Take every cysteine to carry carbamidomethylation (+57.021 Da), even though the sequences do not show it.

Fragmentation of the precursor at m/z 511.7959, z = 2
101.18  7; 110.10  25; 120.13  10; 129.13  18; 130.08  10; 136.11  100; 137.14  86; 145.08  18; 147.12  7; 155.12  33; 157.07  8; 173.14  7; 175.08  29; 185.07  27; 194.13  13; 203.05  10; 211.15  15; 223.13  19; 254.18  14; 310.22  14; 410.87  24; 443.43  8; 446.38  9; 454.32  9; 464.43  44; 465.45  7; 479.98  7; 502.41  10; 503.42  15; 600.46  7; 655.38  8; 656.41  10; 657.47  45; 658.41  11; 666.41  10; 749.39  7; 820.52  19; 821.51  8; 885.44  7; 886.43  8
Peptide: DSYGK[Label:13C(6)15N(2)]PLVK[Label:13C(6)15N(2)]
How sure: high
Competing matches: none close
Mods: a heavy SILAC label on K5 and a heavy SILAC label on K9; Calculated monoisotopic mass: 1021.5779 Da; Explained intensity: 53%; Bond coverage: 8 of 8; From protein: Cap-specific mRNA (nucleoside-2'-O-)-methyltransferase 1 (CMTR1, Q8N1G2); Protein positions: 256-264; Measured neutral mass: 1021.577 Da; Stretches of unproven order: none
Fragment annotation: imm. Y 136.11, y1 155.12, a2 175.08, b2-H2O 185.07, b2 203.05, y2 254.18, y7^2+ 410.87, y8^2+ 454.32, y4 464.43, y4 isotope 465.45, y5 600.46, b6 656.41, y6 657.47, y6 isotope 658.41, y7 820.52, y7 isotope 821.51

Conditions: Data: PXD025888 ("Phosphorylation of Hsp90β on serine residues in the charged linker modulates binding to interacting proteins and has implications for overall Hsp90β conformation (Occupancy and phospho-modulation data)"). The sample originates from Homo sapiens. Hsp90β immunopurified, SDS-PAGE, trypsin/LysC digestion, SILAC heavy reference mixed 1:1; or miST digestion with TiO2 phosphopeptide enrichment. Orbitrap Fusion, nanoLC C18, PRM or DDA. Data acquired on Orbitrap Fusion. Low-resolution MS/MS; allow 0.5 m/z on fragment masses.